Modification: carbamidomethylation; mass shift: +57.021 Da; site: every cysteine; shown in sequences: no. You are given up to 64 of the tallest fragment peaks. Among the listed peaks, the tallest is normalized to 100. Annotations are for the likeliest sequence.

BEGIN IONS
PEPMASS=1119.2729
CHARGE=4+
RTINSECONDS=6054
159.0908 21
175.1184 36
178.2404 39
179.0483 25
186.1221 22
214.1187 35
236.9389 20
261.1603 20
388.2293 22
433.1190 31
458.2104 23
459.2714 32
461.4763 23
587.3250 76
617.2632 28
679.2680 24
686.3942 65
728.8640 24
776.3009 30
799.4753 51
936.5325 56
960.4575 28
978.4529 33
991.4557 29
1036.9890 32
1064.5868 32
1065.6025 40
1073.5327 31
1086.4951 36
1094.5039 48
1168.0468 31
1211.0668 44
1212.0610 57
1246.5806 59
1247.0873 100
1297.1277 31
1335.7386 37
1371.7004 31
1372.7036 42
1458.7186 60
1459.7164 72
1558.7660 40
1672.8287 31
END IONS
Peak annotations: 175.1184 is y1, 186.1221 is internal-VN-CO, 214.1187 is internal-VN, 388.2293 is y3, 433.1190 is internal-SDDD, 459.2714 is y4, 587.3250 is y5, 617.2632 is b6-H2O, 686.3942 is y6, 799.4753 is y7, 936.5325 is y8, 978.4529 is b9, 1036.9890 is y18^2, 1064.5868 is y9, 1073.5327 is b10-H2O, 1211.0668 is y21^2, 1246.5806 is y22^2, 1247.0873 is y22^2 isotope, 1371.7004 is y11, 1372.7036 is y11 isotope, 1458.7186 is y12, 1459.7164 is y12 isotope, 1672.8287 is y14
What it could be:
* TSVSEMLETLSDDDFVNVASFNSNAQDVSCFQHLVQANVR: strong
Modifications: only the fixed ones; Formula: C189H293N53O69S2; Monoisotopic mass: 4473.0489 Da; Precursor error: +3.0 ppm; Explained intensity: 62%; Bonds covered: 15 of 39; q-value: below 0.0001; Protein match: Voltage-dependent calcium channel subunit alpha-2/delta-1 (Cacna2d1, O08532); Location: 274-313; Protein's organism: Mus musculus; Residues the ladder does not order: T1-T9, L10-V18, S20-N22, S23-Q26, D27-V28, C30-F31, N38-V39

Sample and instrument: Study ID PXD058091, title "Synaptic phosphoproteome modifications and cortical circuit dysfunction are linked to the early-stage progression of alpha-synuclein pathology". The sample is from Mus musculus. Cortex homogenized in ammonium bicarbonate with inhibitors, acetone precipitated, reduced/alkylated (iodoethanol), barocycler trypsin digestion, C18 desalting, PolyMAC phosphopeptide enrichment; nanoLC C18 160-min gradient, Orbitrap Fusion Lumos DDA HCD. Sample conditions: strain: C57; material: sensorimotor cortex homogenate; treatment: alpha-synuclein preformed fibrils; time: 3 months post-injection; extract: phosphopeptide enrichment (PolyMAC). Protease used: trypsin. Run on Orbitrap Fusion Lumos, fragmented with HCD.